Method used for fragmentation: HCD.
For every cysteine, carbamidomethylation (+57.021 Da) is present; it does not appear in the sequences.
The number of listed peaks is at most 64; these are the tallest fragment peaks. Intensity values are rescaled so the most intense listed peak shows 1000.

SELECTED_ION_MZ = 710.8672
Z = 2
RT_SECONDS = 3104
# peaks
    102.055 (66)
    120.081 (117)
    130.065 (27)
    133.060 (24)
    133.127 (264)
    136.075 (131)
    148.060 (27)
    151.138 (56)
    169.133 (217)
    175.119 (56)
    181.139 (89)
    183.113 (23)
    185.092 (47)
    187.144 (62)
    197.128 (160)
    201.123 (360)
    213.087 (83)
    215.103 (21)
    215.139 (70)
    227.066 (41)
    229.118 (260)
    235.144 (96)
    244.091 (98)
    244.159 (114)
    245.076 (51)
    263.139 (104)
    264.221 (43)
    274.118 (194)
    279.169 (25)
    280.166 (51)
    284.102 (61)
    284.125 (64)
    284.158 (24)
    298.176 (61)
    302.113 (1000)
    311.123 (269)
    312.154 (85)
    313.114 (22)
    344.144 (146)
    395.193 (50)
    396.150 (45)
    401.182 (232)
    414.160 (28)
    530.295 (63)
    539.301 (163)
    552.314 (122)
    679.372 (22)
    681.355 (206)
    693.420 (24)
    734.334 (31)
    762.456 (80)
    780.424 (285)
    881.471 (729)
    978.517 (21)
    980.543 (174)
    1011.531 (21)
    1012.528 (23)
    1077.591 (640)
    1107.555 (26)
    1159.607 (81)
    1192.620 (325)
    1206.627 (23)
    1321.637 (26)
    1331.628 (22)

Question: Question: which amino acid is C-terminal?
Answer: R, that is, arginine.

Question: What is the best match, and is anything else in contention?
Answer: VEDPVTVEYITR (confidence 99%)

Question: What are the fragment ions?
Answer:
  175.119 y1+
  552.314 y4+
  681.355 y5+
  780.424 y6+
  881.471 y7+
  980.543 y8+
  1077.591 y9+
  539.301 y9++
  1192.620 y10+
  229.118 b2+
  344.144 b3+
  530.295 y9-H2O++
  201.123 a2+
  169.133 internal PV-CO
  185.092 internal DP-CO
  187.144 internal IT-CO
  197.128 internal PV
  213.087 internal DP
  215.139 internal IT
  227.066 internal ED-H2O
  245.076 internal ED
  280.166 internal PVT-H2O
  298.176 internal PVT
  312.154 internal DPV
  102.055 immonium E
  136.075 immonium Y

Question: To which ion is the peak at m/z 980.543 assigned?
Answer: The signal at m/z 980.543 corresponds to y8+, namely the last 8 residues (VTVEYITR), charge 1+.